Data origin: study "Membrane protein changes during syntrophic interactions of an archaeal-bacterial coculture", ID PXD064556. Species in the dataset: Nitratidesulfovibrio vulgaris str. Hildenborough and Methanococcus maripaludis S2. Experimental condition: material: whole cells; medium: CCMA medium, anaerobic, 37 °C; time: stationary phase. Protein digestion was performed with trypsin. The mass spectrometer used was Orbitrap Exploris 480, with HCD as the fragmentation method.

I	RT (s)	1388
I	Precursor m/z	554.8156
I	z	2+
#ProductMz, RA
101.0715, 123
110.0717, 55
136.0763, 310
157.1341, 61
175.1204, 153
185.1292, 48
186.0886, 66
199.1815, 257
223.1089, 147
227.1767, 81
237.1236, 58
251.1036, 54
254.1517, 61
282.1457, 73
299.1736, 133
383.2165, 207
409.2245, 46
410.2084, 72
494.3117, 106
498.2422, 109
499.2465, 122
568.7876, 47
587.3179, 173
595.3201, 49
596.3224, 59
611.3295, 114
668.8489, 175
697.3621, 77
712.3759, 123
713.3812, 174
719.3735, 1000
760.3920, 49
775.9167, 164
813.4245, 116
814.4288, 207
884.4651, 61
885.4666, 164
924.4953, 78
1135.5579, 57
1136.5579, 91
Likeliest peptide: LADAIMPHLK
Confidence: strong
Not ruled out: none
Modifications: none; Elemental formula: C50H85N13O13S; Theoretical neutral mass: 1107.6111 Da; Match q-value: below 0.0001; Protein: Lon protease (lon, Q72CE6); Organism: Nitratidesulfovibrio vulgaris; Neutral mass: 1107.617 Da; Stretches of unproven order: L1-A2, D3-M6, H8-K10
Fragment ions: 712.3759 is b7+; 494.3117 is y4+; 924.4953 is y8+; 282.1457 is b3-H2O+; 157.1341 is a2+; 110.0717 is imm. H; 185.1292 is b2+
Looks chimeric with: QGLQVSYATTLDHAR, 3+, precursor 553.96. Ions: 175.1204 is y1+; 186.0886 is b2+; 299.1736 is b3+; 383.2165 is y3+; 498.2422 is y4+; 611.3295 is y5+; 813.4245 is y7+